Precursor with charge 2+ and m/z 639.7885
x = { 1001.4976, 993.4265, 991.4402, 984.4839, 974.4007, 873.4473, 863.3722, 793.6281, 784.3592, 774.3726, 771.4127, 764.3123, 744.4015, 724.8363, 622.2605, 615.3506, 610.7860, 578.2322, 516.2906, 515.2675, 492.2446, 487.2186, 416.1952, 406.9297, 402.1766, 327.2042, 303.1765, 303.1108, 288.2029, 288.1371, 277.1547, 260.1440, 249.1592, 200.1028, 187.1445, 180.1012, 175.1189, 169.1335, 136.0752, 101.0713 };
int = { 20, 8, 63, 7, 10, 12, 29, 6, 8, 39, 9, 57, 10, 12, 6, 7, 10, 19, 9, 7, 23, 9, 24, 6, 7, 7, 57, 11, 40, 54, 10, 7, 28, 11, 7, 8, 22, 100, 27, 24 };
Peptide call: [Carbamyl]-LMQVWC[Carbamidomethyl]DQR [high]
Modifications: carbamylation on the N-terminus and carbamidomethylation on C6
Theoretical neutral mass: 1277.5645 Da
Mass error: -1.6 ppm
Matched intensity: 41%
Protein's organism: Homo sapiens
Neutral mass: 1277.562 Da
Order not shown by the fragments: L1-M2, C6-D7
Identified fragments: immonium Q (101.0713), y1+ (175.1189), a2+ (260.1440), b2+ (288.1371), y2+ (303.1765), b3+ (416.1952), y7-H2O++ (487.2186), b4+ (515.2675), y4+ (578.2322), y5+ (764.3123), y7+ (991.4402)

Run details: Sample species: Homo sapiens. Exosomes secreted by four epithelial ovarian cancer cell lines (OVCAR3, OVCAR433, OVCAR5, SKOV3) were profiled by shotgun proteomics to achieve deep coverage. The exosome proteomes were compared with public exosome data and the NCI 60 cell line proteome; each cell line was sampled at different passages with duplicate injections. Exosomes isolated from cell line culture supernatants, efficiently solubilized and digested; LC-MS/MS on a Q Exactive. Experimental condition: strain: OVCAR3; material: exosomes from cell culture; health: epithelial ovarian cancer; method: Q Exactive LC-MS/MS. Proteins were subjected to digestion with trypsin. The fragments were produced by HCD.